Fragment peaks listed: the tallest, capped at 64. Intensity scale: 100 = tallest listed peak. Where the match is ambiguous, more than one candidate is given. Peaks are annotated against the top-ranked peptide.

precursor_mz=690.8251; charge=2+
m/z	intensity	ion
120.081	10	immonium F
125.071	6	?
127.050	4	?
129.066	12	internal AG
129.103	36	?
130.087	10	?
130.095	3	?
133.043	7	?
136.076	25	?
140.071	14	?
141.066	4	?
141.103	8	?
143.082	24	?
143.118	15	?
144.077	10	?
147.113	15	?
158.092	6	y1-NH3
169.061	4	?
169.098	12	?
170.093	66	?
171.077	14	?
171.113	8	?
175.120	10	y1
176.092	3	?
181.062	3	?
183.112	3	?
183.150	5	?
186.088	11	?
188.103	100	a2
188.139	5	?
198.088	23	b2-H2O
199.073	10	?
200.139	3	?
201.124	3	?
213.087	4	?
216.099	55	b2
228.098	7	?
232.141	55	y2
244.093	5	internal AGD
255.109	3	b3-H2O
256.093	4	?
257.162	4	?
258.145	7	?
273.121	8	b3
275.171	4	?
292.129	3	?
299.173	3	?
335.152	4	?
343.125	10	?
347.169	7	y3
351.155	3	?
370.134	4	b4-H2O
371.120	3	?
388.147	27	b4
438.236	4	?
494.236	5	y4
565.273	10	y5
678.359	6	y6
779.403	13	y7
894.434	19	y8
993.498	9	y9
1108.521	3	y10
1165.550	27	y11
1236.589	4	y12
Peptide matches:
1. (cam)-SAGDVDTLAFDGR | 65%
Precursor neutral mass: 1379.636 Da

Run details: Sample organism: Homo sapiens. Experimental condition: strain: A549; time: 48 h; medium: DMEM + 10% FBS 24 h, then serum-free DMEM 24 h. Proteolysis was carried out with trypsin. The instrument was Q Exactive, and the fragmentation method was HCD.